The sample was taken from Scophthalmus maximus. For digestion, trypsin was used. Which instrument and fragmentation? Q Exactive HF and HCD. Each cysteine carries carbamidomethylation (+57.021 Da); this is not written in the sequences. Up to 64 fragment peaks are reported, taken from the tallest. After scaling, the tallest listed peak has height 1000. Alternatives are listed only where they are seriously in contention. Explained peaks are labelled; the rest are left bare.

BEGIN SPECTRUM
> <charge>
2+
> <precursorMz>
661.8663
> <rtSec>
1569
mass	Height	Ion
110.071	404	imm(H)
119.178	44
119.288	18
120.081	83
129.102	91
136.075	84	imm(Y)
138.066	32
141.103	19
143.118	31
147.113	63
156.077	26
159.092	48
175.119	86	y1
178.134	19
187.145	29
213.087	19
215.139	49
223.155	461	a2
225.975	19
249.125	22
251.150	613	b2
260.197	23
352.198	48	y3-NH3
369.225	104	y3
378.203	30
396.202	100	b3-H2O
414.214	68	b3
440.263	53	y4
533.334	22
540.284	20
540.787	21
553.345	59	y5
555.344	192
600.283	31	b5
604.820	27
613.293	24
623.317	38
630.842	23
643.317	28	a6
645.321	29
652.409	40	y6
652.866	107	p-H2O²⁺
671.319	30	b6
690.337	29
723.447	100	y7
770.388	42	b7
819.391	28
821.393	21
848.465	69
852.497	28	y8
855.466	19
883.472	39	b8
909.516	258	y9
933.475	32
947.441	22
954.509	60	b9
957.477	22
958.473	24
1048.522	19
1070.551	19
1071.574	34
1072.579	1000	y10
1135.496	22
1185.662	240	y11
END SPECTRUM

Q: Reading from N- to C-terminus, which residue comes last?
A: Arginine (R)

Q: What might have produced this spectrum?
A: HLYGEAVLAPPR
Conf.: firm

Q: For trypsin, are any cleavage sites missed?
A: No site was missed.